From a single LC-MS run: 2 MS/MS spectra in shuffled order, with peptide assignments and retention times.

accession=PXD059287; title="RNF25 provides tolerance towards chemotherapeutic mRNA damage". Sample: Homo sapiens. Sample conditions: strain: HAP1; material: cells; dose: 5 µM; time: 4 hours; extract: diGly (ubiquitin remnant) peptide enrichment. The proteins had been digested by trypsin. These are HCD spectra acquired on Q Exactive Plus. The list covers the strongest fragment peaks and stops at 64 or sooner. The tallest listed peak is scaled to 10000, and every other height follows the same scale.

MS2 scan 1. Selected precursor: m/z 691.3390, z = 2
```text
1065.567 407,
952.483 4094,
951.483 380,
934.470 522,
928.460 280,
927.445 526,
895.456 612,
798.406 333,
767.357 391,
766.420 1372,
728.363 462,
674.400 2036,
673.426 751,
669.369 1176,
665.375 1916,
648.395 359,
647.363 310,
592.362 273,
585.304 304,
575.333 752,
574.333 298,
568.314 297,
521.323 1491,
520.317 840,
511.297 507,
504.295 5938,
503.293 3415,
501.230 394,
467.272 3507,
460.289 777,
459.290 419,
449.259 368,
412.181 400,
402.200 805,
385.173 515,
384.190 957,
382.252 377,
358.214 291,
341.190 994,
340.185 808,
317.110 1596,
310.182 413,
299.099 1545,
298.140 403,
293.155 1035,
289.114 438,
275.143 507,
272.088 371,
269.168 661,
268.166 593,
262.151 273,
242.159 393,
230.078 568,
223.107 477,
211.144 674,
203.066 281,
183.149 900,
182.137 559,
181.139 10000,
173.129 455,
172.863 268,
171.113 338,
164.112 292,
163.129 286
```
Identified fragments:
y2 242.16
y5 467.27
y6 568.31
y7 665.38
y8 766.42
y9 895.46
y10 952.48
y11 1065.57
b3 230.08
b4 317.11
y5-H2O 449.26
y7-H2O 647.36
y10-H2O 934.47
b4-H2O 299.10
b5-H2O 412.18
a4 289.11
internal GETP 385.17
Peptide: GGDSIGETPTPGASK(+8)
Assignment confidence: 99%
Other possibilities: none found
Eluted at 28.4 min

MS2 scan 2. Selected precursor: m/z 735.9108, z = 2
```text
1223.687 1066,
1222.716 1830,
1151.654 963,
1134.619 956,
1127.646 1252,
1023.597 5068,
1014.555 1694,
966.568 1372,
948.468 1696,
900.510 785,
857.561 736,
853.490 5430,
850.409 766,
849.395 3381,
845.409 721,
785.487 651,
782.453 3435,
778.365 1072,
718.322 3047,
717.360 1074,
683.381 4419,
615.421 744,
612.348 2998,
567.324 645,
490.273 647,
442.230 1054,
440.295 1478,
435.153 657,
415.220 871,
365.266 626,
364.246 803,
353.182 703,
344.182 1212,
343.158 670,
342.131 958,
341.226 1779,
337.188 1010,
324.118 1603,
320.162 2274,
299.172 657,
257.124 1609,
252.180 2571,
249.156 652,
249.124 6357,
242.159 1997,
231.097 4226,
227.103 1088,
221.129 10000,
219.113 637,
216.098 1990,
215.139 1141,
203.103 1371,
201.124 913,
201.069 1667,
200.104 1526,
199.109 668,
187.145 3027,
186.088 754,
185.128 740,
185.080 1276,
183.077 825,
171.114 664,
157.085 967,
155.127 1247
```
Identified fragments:
y1 155.13
y2 242.16
y3 341.23
y4 440.30
y6 612.35
y7 683.38
y8 782.45
y9 853.49
y10 966.57
y11 1023.60
y12 1151.65
b2 249.12
b3 320.16
y12-NH3 1134.62
y12-H2O++ 567.32
a2 221.13
internal GL 171.11
internal LA 185.13
internal QG 186.09
internal AQ 200.10
internal FA 219.11
internal AQG 257.12
internal QGL 299.17
Peptide: TFAQGLAVAGDVVSK(+8)
Assignment confidence: 99%
Other possibilities: none found
Eluted at 57.8 min